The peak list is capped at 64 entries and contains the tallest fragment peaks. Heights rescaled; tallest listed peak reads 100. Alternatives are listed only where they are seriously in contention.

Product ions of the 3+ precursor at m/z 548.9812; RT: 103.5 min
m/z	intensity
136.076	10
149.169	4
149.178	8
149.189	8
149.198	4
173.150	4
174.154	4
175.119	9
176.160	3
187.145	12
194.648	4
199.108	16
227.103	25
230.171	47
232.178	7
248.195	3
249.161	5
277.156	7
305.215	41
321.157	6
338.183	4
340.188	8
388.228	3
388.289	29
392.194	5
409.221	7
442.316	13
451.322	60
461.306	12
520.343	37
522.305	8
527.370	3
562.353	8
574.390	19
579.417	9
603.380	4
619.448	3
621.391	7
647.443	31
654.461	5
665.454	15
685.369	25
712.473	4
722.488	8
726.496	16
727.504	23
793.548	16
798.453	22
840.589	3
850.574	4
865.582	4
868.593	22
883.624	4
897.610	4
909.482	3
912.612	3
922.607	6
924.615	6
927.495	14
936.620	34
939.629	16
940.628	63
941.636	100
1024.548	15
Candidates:
  SK(tmtpro)TPEIYLAYR	99%
Modifications: a TMTpro tag on K2
Formula: C70[13C]7H122N16[15N]2O21
Calculated monoisotopic mass: 1643.9207 Da
Error: +0.6 ppm
Intensity explained: 23%
Observed mass: 1643.922 Da
Order taken from the database: S1-K2
What each peak is: [(305.215, "intact tag"), (520.343, "b2+"), (685.369, "y5+"), (798.453, "y6+"), (1024.548, "y8+"), (927.495, "y7+"), (136.076, "immonium Y"), (175.119, "y1+"), (522.305, "y4+"), (621.391, "b3+"), (409.221, "y3+"), (321.157, "y2-NH3+"), (392.194, "y3-NH3+"), (338.183, "y2+"), (603.380, "b3-H2O+"), (909.482, "y7-H2O+")]

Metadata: The sample derives from Mus musculus. The sample: strain: Ts65Dn x B6C3F1 offspring; material: cerebral cortex synaptic fraction; extract: Triton-insoluble synaptic fraction. Proteins were cut into peptides with trypsin. Spectra from Orbitrap Fusion.